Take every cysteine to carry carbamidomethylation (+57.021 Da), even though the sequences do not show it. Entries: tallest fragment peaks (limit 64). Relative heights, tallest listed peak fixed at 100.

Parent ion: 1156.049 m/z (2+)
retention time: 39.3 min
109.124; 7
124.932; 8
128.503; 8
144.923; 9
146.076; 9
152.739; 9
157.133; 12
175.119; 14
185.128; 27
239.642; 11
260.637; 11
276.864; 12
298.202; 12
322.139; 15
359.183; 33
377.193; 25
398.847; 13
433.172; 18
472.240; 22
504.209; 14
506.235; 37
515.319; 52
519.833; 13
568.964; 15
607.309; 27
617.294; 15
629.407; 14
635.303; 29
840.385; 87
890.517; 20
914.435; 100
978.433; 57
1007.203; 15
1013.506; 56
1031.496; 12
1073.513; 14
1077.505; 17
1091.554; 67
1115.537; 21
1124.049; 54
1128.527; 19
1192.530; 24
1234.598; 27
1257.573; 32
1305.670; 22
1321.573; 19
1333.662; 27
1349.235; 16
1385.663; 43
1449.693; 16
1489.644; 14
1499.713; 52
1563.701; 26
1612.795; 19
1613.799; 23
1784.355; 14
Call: ALETGYINKEDVPM[+15.9949]LDEW[+15.9949]R - strong
PTMs: oxidation on M14 and oxidation on W18; Chemical formula: C101H155N25O35S; Calculated mass: 2310.0838 Da; Explained intensity: 62%; Cleavages seen: 11 of 18; From protein: Orotate phosphoribosyltransferase (pyrE, A0A0H5B1T6); Organism: Prevotella intermedia; Neutral mass: 2310.083 Da
Peak annotations: a2+ (157.133); y1+ (175.119); b2+ (185.128); TGY internal (322.139); y2-H2O+ (359.183); y2+ (377.193); b5+ (472.240); y3+ (506.235); a6+ (607.309); b6-H2O+ (617.294); b6+ (635.303); y7-CH4SO+ (914.435); y7+ (978.433); y8-CH4SO+ (1013.506); y8+ (1077.505); p-CH4SO++ (1124.049); y9-CH4SO+ (1128.527); y9+ (1192.530); b11+ (1234.598); y10-CH4SO+ (1257.573); a12+ (1305.670); y10+ (1321.573); b12+ (1333.662); y11-CH4SO+ (1385.663); y12-CH4SO+ (1499.713); y12+ (1563.701); y13-CH4SO+ (1612.795); y13-CH4SO+ isotope (1613.799)

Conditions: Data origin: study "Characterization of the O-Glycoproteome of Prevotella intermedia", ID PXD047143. Sample source (organism): Prevotella intermedia ATCC 25611 = DSM 20706. Conditions of this sample: strain: ATCC 25611. Enzymatic digestion was performed using trypsin. Note that the instrument was Orbitrap Fusion Lumos.